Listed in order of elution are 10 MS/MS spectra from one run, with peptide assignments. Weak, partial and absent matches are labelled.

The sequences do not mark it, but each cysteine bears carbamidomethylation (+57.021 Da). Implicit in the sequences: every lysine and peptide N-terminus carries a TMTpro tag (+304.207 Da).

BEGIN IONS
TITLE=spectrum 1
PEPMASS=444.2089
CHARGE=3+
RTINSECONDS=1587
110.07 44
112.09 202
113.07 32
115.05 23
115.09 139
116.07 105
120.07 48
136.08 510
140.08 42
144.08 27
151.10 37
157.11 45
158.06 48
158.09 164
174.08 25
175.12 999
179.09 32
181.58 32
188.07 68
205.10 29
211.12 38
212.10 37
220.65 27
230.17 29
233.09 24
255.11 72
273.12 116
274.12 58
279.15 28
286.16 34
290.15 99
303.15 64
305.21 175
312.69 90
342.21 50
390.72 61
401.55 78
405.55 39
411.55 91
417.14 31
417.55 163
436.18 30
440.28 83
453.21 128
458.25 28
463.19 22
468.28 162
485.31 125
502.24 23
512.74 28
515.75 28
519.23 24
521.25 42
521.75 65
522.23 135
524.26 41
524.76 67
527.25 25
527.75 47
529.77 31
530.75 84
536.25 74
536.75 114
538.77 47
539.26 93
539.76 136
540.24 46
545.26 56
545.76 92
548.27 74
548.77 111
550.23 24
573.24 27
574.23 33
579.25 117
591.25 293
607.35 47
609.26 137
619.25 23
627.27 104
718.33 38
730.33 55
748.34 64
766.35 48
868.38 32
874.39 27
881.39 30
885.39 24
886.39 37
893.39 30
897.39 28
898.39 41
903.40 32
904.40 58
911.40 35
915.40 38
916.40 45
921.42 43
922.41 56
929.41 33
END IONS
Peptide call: YRS(+79.97)SYDR
Confidence: fair, 65%
Other possibilities: YRSS(+79.97)YDR, speculative, 35%
Labelled peaks (top candidate):
175.12: y1
290.15: y2
453.21: y3
540.24: y4
468.28: b1
312.69: b2++
157.11: y1-H2O
158.09: y1-NH3
273.12: y2-NH3
436.18: y3-NH3
522.23: y4-H2O
609.26: y5-H3PO4
607.35: b2-NH3
390.72: b4-H3PO4++
529.77: b6-H3PO4++
440.28: a1
411.55: p-H3PO4+++
112.09: R-NH3 immonium
136.08: Y immonium
305.21: intact tag

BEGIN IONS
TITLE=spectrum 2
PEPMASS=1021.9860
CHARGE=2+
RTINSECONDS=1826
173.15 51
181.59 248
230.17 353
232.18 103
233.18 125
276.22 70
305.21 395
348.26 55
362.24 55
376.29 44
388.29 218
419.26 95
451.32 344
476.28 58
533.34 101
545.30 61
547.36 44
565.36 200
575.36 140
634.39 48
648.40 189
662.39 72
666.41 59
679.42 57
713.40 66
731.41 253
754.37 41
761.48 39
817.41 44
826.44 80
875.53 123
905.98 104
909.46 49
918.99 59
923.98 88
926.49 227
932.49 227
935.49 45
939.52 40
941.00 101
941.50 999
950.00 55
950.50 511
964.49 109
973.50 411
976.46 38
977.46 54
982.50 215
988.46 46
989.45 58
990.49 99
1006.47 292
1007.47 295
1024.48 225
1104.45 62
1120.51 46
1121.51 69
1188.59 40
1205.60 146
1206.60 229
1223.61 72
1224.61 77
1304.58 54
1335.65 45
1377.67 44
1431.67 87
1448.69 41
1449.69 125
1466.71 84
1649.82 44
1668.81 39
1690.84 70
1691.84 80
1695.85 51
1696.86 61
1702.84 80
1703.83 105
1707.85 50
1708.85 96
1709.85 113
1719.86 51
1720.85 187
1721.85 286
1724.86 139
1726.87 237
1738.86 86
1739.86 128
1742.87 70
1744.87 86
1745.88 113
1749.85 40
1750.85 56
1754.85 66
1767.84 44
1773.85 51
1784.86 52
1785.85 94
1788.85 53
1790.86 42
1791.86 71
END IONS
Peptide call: NRSS(+79.97)CDNIM(+15.99)NK
Confidence: good, 85%
Other possibilities: NRS(+79.97)SCDNIM(+15.99)NK, speculative, 5%
Labelled peaks (top candidate):
451.32: y1
565.36: y2
939.52: y5
419.26: b1
575.36: b2
662.39: b3
1104.45: b6
648.40: y3-CH4SO
761.48: y4-CH4SO
875.53: y5-CH4SO
731.41: b4-H3PO4
1006.47: b6-H3PO4
1120.51: b7-H3PO4
547.36: a2
634.39: a3
305.21: intact tag
1007.47: b6-H3PO4 isotope

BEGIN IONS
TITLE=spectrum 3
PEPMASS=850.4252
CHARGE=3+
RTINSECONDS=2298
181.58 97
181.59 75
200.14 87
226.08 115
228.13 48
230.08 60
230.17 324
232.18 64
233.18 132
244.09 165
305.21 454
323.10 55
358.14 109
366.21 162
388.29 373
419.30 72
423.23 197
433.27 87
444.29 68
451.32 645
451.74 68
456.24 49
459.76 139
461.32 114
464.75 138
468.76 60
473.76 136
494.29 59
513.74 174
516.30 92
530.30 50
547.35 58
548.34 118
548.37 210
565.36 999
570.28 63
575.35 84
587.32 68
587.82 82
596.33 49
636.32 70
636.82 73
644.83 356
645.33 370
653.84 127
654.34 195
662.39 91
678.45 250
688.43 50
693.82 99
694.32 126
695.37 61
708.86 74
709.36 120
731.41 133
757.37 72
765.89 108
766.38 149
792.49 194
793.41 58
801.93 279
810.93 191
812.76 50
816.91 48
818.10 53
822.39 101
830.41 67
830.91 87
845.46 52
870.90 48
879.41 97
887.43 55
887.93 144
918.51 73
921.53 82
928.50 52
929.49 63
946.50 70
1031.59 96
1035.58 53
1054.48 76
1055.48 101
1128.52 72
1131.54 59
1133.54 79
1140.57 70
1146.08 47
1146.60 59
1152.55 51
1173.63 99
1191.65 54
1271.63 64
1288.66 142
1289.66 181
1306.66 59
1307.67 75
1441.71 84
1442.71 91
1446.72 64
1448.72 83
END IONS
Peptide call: RSNS(+79.97)NTINDQNENINK
Confidence: good, 90%
Other possibilities: RS(+79.97)NSNTINDQNENINK, speculative, 10%
Labelled peaks (top candidate):
451.32: y1
565.36: y2
678.45: y3
792.49: y4
921.53: y5
1035.58: y6
461.32: b1
662.39: b3
693.82: b9++
547.35: y2-H2O
731.41: b4-H3PO4
366.21: b4-H3PO4++
845.46: b5-H3PO4
423.23: b5-H3PO4++
946.50: b6-H3PO4
473.76: b6-H3PO4++
513.74: b6-H2O++
530.30: b7-H3PO4++
570.28: b7-H2O++
1173.63: b8-H3PO4
587.32: b8-H3PO4++
1288.66: b9-H3PO4
644.83: b9-H3PO4++
708.86: b10-H3PO4++
765.89: b11-H3PO4++
830.41: b12-H3PO4++
887.43: b13-H3PO4++
358.14: internal NDQ
305.21: intact tag
587.82: b8-H3PO4++ isotope
645.33: b9-H3PO4++ isotope
694.32: b9++ isotope
709.36: b10-H3PO4++ isotope
766.38: b11-H3PO4++ isotope
830.91: b12-H3PO4++ isotope
1289.66: b9-H3PO4 isotope

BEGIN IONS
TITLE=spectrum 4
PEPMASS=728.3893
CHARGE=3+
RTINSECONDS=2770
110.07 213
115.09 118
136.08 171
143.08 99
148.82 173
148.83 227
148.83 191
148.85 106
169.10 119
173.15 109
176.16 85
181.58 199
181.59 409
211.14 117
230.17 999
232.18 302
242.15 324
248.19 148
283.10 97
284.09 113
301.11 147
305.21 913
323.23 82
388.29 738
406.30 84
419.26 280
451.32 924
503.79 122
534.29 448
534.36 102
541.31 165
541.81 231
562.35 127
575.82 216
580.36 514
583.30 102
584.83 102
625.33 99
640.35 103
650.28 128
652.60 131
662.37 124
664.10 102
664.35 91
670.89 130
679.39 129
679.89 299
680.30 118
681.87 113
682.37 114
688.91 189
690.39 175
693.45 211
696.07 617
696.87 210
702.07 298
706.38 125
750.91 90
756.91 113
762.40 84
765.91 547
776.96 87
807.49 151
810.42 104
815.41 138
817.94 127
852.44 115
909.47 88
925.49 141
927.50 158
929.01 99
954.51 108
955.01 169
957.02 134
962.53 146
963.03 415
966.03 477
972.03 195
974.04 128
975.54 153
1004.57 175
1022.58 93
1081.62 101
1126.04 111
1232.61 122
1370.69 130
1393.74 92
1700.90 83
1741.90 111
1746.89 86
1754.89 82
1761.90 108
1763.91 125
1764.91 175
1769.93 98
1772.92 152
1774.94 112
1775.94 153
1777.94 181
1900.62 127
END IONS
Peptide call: NDKDS(+79.97)QNIEK
Confidence: firm, 99%
Other possibilities: none close
Labelled peaks:
451.32: y1
580.36: y2
693.45: y3
807.49: y4
1764.91: y9
419.26: b1
534.29: b2
1081.62: b4
541.31: b4++
562.35: y2-H2O
1004.57: y6-H3PO4
1746.89: y9-H2O
575.82: b5-H3PO4++
696.87: b7-H3PO4++
817.94: b9-H3PO4++
305.21: intact tag

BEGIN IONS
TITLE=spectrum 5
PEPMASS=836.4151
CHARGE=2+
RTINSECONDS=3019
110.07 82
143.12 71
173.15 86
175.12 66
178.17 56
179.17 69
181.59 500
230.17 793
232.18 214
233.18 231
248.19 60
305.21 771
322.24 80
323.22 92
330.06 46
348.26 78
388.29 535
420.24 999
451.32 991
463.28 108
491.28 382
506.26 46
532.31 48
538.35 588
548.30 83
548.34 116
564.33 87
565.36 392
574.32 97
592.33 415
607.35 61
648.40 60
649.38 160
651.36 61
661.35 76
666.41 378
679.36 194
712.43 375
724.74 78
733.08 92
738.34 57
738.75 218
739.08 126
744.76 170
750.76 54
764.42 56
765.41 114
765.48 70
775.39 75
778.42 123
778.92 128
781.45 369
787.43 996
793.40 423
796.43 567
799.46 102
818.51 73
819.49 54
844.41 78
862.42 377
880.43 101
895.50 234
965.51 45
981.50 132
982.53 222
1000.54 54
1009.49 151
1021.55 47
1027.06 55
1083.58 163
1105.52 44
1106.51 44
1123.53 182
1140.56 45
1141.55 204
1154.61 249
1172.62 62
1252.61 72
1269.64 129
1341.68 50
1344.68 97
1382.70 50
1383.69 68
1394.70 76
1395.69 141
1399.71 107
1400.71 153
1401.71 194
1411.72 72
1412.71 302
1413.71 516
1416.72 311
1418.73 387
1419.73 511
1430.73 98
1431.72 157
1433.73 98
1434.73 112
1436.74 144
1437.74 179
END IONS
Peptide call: DATSNS(+79.97)FNK
Confidence: firm, 99%
Other possibilities: none close
Labelled peaks:
451.32: y1
565.36: y2
712.43: y3
420.24: b1
491.28: b2
592.33: b3
679.36: b4
793.40: b5
548.34: y2-NH3
781.45: y4-H3PO4
895.50: y5-H3PO4
982.53: y6-H3PO4
1083.58: y7-H3PO4
1154.61: y8-H3PO4
574.32: b3-H2O
661.35: b4-H2O
775.39: b5-H2O
862.42: b6-H3PO4
1009.49: b7-H3PO4
1123.53: b8-H3PO4
463.28: a2
564.33: a3
651.36: a4
765.41: a5
787.43: p-H3PO4++
305.21: intact tag

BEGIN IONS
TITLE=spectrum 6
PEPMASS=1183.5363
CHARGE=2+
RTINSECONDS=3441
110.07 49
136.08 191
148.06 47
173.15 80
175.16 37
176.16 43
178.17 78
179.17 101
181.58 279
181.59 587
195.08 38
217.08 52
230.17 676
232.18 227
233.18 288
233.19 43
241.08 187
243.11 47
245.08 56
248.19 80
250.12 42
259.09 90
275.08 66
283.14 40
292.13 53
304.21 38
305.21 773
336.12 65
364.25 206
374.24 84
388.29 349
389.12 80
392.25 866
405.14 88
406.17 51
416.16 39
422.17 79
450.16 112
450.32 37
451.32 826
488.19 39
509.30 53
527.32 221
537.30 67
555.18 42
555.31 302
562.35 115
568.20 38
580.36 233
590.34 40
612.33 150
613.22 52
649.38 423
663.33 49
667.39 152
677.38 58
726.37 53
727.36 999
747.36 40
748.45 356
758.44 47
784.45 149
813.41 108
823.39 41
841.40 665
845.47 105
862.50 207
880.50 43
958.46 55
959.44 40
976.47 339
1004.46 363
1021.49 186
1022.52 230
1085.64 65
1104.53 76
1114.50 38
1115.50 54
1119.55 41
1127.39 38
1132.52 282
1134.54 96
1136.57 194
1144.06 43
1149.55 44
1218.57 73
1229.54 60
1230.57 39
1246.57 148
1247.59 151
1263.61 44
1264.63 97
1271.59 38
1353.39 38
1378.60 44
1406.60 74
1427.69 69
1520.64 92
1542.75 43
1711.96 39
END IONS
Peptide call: SYGDNYQNCNVS(+79.97)EK
Confidence: firm, 99%
Other possibilities: none close
Labelled peaks:
451.32: y1
580.36: y2
747.36: y3
392.25: b1
555.31: b2
612.33: b3
727.36: b4
841.40: b5
1004.46: b6
1132.52: b7
1246.57: b8
1406.60: b9
1520.64: b10
562.35: y2-H2O
649.38: y3-H3PO4
748.45: y4-H3PO4
862.50: y5-H3PO4
1022.52: y6-H3PO4
1136.57: y7-H3PO4
1264.63: y8-H3PO4
1427.69: y9-H3PO4
537.30: b2-H2O
823.39: b5-H2O
1114.50: b7-H2O
1115.50: b7-NH3
1229.54: b8-NH3
364.25: a1
527.32: a2
813.41: a5
976.47: a6
1104.53: a7
1218.57: a8
1378.60: a9
1134.54: p-H3PO4++
243.11: internal QN
275.08: internal NC
292.13: internal YQ
336.12: internal YGD
389.12: internal NCN
406.17: internal NYQ
450.16: internal YGDN
488.19: internal NCNV
136.08: Y immonium
305.21: intact tag

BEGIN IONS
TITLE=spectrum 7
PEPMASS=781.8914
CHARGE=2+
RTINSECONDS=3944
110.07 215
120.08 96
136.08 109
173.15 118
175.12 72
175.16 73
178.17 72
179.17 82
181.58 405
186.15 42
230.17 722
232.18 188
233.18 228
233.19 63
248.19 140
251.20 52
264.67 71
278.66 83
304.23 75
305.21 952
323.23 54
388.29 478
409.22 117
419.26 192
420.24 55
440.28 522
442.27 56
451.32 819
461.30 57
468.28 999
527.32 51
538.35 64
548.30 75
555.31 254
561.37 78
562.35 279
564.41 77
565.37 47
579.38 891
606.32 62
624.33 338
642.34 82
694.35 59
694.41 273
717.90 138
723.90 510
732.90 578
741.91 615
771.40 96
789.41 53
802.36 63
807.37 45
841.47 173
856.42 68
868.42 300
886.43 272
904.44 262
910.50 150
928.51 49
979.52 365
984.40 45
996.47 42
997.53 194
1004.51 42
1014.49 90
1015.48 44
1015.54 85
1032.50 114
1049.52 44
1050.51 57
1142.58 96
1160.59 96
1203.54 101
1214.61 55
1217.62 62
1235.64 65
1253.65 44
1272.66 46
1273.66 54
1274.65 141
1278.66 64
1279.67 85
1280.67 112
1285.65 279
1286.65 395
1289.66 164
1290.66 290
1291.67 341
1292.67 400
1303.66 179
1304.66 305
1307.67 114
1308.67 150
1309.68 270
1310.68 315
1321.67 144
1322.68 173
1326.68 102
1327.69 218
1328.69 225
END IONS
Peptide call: YSS(+79.97)FDQK
Confidence: firm, 98%
Other possibilities: none close
Labelled peaks:
451.32: y1
579.38: y2
694.41: y3
841.47: y4
468.28: b1
555.31: b2
984.40: b5
561.37: y2-H2O
562.35: y2-NH3
910.50: y5-H3PO4
997.53: y6-H3PO4
624.33: b3-H3PO4
771.40: b4-H3PO4
886.43: b5-H3PO4
1014.49: b6-H3PO4
440.28: a1
527.32: a2
732.90: p-H3PO4++
120.08: F immonium
136.08: Y immonium
305.21: intact tag

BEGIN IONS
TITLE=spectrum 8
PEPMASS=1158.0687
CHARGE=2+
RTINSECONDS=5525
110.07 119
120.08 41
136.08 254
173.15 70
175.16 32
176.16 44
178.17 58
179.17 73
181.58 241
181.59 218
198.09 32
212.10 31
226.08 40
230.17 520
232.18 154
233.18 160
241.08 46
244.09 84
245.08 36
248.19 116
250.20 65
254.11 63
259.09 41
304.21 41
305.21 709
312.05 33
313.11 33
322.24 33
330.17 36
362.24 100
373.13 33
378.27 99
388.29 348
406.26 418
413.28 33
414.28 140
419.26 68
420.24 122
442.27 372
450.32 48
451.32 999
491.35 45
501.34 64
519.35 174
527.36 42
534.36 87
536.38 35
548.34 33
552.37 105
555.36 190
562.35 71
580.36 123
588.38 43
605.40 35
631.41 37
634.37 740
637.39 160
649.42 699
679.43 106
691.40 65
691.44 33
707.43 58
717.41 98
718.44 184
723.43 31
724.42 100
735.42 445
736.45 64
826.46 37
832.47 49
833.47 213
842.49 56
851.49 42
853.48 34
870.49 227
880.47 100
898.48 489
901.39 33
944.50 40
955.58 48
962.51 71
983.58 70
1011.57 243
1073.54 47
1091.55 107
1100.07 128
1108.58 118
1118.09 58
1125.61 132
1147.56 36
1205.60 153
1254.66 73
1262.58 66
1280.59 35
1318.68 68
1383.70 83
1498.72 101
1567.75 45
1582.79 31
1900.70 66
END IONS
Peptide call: HIYNS(+79.97)MDDLYVEK
Confidence: firm, 98%
Other possibilities: none close
Labelled peaks:
451.32: y1
580.36: y2
679.43: y3
842.49: y4
955.58: y5
442.27: b1
555.36: b2
832.47: b4
562.35: y2-H2O
1147.56: b7-H3PO4
1262.58: b8-H3PO4
414.28: a1
527.36: a2
110.07: H immonium
136.08: Y immonium
305.21: intact tag
Apparently also in the isolation window: TLDTYINEEDS(+79.97)PTK (2+, m/z 1157.57): b2 519.35, y2 552.37, b3 634.37, y3 649.42, b4 735.42, b5 898.48, b6 1011.57, b7 1125.61, b8 1254.66, b9 1383.70, b10 1498.72

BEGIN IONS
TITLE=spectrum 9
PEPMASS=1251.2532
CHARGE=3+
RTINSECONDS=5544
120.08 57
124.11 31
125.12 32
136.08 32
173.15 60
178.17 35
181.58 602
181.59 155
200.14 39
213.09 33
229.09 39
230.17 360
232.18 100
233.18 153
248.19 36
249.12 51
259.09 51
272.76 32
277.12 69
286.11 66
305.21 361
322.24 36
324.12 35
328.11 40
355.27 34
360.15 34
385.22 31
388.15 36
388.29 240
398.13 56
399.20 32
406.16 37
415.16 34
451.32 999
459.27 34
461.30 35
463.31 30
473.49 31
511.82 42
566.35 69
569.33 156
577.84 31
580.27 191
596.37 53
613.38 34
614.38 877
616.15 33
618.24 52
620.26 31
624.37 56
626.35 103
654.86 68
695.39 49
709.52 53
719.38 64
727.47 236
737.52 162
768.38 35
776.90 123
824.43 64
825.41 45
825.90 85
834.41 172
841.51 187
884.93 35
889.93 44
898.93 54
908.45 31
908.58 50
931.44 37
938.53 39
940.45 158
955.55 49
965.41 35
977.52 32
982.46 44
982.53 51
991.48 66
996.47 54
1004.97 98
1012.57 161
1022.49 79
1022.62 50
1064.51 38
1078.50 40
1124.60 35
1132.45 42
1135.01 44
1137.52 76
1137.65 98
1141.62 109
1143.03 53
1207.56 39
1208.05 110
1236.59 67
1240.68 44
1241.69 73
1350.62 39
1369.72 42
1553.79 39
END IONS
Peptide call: KGNNDNGEDDET(+79.97)EFEEVEGNNIYK
Confidence: firm, 99%
Other possibilities: none close
Labelled peaks:
451.32: y1
614.38: y2
727.47: y3
841.51: y4
955.55: y5
1012.57: y6
1141.62: y7
1240.68: y8
1369.72: y9
737.52: b1
908.58: b3
1022.62: b4
511.82: b4++
1137.65: b5
569.33: b5++
626.35: b6++
654.86: b7++
719.38: b8++
776.90: b9++
834.41: b10++
898.93: b11++
596.37: y2-H2O
938.53: y5-NH3
768.38: b9-NH3++
825.41: b10-H2O++
825.90: b10-NH3++
889.93: b11-H2O++
940.45: b12-H3PO4++
1004.97: b13-H3PO4++
1078.50: b14-H3PO4++
1143.03: b15-H3PO4++
1207.56: b16-H3PO4++
709.52: a1
229.09: internal NN
249.12: internal EF-CO
259.09: internal EE
277.12: internal EF
286.11: internal GNN
388.15: internal EFE-H2O
399.20: internal GNNI
406.16: internal EFE
415.16: internal EGNN
120.08: F immonium
136.08: Y immonium
305.21: intact tag

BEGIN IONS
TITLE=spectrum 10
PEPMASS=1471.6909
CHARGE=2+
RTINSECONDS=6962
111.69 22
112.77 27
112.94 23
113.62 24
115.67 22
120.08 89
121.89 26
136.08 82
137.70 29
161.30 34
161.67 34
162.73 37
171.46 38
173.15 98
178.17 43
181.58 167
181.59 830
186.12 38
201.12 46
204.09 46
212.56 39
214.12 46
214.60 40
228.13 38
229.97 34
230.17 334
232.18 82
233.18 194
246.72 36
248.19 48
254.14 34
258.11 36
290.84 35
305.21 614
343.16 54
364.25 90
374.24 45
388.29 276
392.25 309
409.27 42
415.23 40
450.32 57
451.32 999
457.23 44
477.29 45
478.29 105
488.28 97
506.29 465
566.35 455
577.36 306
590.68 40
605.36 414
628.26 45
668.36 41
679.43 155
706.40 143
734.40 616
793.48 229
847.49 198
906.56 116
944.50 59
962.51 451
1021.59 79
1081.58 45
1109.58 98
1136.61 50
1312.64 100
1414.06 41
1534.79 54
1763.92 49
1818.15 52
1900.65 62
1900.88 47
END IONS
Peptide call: SNVELDFSDNVS(+79.97)DDDINIDK
Confidence: tentative, 50%
Other possibilities: SNVELDFS(+79.97)DNVSDDDINIDK, tentative, 45%
Labelled peaks (top candidate):
451.32: y1
566.35: y2
679.43: y3
793.48: y4
906.56: y5
1021.59: y6
1136.61: y7
392.25: b1
506.29: b2
605.36: b3
734.40: b4
847.49: b5
962.51: b6
1109.58: b7
488.28: b2-H2O
944.50: b6-H2O
364.25: a1
478.29: a2
577.36: a3
706.40: a4
1081.58: a7
186.12: internal NV-CO
214.12: internal NV
228.13: internal IN
343.16: internal NVE
457.23: internal VELD
120.08: F immonium
305.21: intact tag

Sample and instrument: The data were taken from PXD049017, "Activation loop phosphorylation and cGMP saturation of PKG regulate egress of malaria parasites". The analysed material came from Plasmodium falciparum 3D7. Conditions of this sample: strain: 3D7; material: schizonts; treatment: compound 2 for 2 h then washout for 15 min; extract: phosphopeptides (SMOAC TiO2 and Fe-NTA), high pH reversed-phase fraction; tmt mix: PKG-GFP control, pkg T695A and pkg T695E lines (rapamycin treated), 3 biological x 2 technical replicates; fraction: 4. Proteolysis: trypsin. MS instrument: Orbitrap Eclipse | fragmentation: HCD.